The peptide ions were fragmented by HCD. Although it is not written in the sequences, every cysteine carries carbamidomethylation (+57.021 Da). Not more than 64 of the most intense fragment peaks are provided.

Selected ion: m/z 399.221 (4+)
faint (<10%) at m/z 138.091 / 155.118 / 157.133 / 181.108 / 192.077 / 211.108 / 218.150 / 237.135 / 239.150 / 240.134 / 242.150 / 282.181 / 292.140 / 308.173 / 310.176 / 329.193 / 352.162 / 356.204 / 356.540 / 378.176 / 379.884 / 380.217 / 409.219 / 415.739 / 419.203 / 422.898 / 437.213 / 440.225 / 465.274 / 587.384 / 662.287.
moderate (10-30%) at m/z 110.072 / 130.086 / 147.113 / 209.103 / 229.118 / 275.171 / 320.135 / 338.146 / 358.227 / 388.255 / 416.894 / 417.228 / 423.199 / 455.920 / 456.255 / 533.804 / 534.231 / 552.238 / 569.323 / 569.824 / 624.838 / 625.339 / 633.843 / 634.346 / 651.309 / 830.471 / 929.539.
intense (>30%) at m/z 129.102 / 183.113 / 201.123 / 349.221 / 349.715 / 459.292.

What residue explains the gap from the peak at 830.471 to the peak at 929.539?
It works out to 99.068, which fits valine (V) (residue mass 99.068).

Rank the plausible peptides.
EVVEAHVDQKNKVV - 99%

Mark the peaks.
349.715	y6-17(2+)
201.123	a2
459.292	y4
569.824	y10(2+) M+1
569.323	y10(2+)
533.804	y9(2+)
634.346	y11(2+) M+1
229.118	b2
633.843	y11(2+)
358.227	y6(2+)
110.072	imm. H
320.135	EAH-18 internal
338.146	EAH internal
830.471	y7
456.255	y12(3+) M+1
625.339	y11-18(2+) M+1
423.199	AHVD internal
624.838	y11-18(2+)
929.539	y8
455.920	y12(3+)
437.213	VEAH internal
352.162	HVD internal
465.274	y8(2+)
211.108	b2-18
587.384	y5
380.217	y10(3+) M+1
422.898	y11(3+)
379.884	y10(3+)
308.173	AHV internal
415.739	y7(2+)
356.540	y9(3+) M+1
310.176	b3-18
356.204	y9(3+)

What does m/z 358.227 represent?
m/z 358.227 is identified as y6(2+), representing the last 6 residues (QKNKVV), charge 2+.

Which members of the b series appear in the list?
b2.

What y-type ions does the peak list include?
y4, y5, y6, y7, y8, y9, y10, y11 and y12.